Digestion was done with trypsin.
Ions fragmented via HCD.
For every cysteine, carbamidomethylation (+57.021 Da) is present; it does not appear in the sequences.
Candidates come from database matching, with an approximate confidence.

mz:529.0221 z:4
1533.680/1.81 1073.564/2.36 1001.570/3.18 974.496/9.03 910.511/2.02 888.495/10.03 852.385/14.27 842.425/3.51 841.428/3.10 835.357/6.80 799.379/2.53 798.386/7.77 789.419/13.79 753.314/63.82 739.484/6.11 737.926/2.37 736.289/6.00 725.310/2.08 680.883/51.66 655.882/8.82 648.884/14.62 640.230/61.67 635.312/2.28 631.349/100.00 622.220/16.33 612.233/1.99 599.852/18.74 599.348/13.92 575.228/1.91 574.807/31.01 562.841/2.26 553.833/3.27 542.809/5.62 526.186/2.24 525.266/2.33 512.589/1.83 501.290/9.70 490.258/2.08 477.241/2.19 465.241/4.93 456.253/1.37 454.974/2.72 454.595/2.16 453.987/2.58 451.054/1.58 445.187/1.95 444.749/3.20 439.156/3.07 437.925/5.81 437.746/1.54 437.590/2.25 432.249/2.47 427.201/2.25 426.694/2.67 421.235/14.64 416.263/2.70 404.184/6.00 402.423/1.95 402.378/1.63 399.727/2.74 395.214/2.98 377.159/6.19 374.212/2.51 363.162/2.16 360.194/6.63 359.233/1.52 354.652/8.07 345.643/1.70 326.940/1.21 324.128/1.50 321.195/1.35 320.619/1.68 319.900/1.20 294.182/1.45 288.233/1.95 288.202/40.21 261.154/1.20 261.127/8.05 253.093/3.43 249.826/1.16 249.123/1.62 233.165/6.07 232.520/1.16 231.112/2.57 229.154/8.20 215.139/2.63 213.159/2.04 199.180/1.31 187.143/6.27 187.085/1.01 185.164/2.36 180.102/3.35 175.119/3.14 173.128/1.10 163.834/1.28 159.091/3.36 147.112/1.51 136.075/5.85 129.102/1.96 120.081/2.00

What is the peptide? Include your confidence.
{"DHADSNIVIM(+15.99)LVGNKSDLR": "near certain, 99%"}

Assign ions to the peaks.
175.12 -> y(1), 288.20 -> y(2), 490.26 -> y(4), 789.42 -> y(7), 395.21 -> y(7)++, 888.50 -> y(8), 444.75 -> y(8)++, 1001.57 -> y(9), 501.29 -> y(9)++, 574.81 -> y(10)++, 631.35 -> y(11)++, 421.24 -> y(11)+++, 680.88 -> y(12)++, 253.09 -> b(2), 324.13 -> b(3), 439.16 -> b(4), 526.19 -> b(5), 640.23 -> b(6), 320.62 -> b(6)++, 753.31 -> b(7), 377.16 -> b(7)++, 852.39 -> b(8), 426.69 -> b(8)++, 542.81 -> y(10)-CH4SO++, 599.35 -> y(11)-CH4SO++, 648.88 -> y(12)-CH4SO++, 622.22 -> b(6)-H2O, 736.29 -> b(7)-NH3, 835.36 -> b(8)-NH3, 612.23 -> a(6), 185.16 -> int(IV-CO), 213.16 -> int(IV), 261.13 -> int(IM(+15.99)), 360.19 -> int(VIM(+15.99)), 374.21 -> int(IM(+15.99)L), 599.85 -> y(11)-CH4SO++ isotope